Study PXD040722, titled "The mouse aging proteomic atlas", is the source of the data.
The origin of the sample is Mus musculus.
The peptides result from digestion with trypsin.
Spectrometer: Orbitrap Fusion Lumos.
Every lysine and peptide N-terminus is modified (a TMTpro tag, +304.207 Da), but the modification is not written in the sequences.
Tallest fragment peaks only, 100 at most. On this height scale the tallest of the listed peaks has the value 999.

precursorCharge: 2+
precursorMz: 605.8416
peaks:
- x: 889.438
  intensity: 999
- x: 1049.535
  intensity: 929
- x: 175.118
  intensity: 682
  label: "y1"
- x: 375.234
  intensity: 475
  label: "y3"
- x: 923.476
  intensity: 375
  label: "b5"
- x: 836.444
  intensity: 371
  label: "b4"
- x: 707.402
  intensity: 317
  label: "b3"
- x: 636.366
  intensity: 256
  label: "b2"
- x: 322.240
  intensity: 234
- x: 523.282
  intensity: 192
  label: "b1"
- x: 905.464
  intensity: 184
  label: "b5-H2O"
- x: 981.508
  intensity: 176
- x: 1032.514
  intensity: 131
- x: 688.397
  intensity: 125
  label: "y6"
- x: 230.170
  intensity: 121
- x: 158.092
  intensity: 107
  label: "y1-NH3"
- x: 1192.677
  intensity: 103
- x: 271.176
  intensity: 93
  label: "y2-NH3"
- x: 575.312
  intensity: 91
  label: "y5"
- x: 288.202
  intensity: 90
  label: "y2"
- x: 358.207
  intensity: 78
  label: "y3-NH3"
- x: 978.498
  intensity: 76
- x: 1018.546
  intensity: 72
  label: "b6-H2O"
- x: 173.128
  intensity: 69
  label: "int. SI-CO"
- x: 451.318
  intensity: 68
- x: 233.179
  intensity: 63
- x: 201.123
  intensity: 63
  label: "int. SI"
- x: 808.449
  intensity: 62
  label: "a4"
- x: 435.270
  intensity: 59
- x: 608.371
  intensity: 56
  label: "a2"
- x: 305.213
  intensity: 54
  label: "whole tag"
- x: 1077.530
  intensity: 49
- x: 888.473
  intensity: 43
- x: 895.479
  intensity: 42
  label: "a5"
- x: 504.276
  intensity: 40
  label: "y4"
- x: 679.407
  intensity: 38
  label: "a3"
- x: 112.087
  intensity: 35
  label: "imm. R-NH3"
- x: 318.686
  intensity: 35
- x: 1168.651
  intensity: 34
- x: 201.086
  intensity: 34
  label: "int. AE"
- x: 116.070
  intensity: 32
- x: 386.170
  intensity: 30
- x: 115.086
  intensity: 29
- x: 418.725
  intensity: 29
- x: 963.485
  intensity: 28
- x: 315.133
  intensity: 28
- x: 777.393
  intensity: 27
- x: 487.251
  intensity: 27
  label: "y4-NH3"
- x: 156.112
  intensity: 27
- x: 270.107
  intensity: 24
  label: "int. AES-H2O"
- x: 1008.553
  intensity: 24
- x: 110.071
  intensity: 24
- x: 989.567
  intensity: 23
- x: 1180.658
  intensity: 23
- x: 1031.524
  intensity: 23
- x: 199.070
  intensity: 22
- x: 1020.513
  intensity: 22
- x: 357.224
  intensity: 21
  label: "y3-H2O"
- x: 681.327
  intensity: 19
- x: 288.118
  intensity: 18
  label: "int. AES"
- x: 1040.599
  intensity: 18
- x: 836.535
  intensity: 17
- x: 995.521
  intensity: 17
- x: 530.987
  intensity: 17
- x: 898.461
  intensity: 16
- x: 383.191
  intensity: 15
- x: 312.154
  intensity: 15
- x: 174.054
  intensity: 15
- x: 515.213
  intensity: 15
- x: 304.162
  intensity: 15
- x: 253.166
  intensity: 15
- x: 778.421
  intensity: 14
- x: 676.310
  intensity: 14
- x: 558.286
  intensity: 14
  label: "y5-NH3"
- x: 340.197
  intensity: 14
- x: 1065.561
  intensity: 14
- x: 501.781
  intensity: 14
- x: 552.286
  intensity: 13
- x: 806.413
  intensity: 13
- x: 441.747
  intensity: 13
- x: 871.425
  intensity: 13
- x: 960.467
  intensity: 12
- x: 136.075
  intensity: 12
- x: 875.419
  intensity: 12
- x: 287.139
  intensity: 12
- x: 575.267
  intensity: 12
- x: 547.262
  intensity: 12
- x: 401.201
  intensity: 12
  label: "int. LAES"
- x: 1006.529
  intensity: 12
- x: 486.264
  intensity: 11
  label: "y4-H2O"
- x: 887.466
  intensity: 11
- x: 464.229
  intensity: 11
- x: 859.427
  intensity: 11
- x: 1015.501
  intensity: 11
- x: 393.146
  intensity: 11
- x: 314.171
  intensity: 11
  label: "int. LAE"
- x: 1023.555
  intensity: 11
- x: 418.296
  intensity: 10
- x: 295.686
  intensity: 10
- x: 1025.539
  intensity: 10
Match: W[Dioxidation]LAESIR
Confidence in the match: 90%
Modifications: dioxidation on W1
Explained intensity: 51%
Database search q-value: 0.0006
Protein: Thiosulfate sulfurtransferase (Tst, P52196)
Residues: 15-21
Residues whose order the peaks leave open: none